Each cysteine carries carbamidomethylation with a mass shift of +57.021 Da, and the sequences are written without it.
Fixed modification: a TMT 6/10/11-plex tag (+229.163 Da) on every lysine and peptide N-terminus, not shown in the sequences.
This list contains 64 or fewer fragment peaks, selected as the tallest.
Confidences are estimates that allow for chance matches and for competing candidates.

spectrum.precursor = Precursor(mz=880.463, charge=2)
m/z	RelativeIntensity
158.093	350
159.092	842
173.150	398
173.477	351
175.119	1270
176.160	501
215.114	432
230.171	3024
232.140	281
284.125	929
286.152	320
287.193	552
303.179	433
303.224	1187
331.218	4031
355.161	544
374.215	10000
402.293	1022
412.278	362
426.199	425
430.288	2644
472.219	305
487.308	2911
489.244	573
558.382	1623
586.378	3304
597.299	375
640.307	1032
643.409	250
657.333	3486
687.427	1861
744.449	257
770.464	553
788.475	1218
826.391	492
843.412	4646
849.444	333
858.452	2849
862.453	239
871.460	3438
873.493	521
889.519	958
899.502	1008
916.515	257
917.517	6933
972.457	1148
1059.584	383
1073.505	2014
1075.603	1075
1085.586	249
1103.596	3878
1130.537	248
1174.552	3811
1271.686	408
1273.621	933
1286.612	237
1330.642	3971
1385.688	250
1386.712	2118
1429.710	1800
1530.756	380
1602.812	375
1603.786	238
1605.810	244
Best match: TVGVTTEWPADAAGR
Probability: 99%
Explained intensity: 90%
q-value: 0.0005
From protein: PBP domain-containing protein (CHLRE_15g635067v5, A0A2K3CWD5)
Protein positions: 215-229
Stretches of unproven order: P9-A10
Interpreted peaks: 175.119 is y1, 232.140 is y2, 303.179 is y3, 374.215 is y4, 489.244 is y5, 657.333 is y7, 843.412 is y8, 972.457 is y9, 1073.505 is y10, 1174.552 is y11, 1273.621 is y12, 1330.642 is y13, 1429.710 is y14, 331.218 is b1, 430.288 is b2, 487.308 is b3, 586.378 is b4, 687.427 is b5, 788.475 is b6, 917.517 is b7, 1103.596 is b8, 1271.686 is b10, 1386.712 is b11, 158.093 is y1-NH3, 215.114 is y2-NH3, 286.152 is y3-NH3, 472.219 is y5-NH3, 640.307 is y7-NH3, 826.391 is y8-NH3, 412.278 is b2-H2O, 770.464 is b6-H2O, 899.502 is b7-H2O, 1085.586 is b8-H2O, 303.224 is a1, 402.293 is a2, 558.382 is a4, 889.519 is a7, 1075.603 is a8, 871.460 is precursor-H2O^2, 284.125 is internal-PAD, 355.161 is internal-PADA, 426.199 is internal-PADAA, 159.092 is imm W, 230.171 is intact tag

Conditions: The sample derives from Chlamydomonas reinhardtii. Recorded for this sample: material: extracellular vesicles from culture medium. Proteins were digested with trypsin. Measured on Orbitrap Fusion (HCD).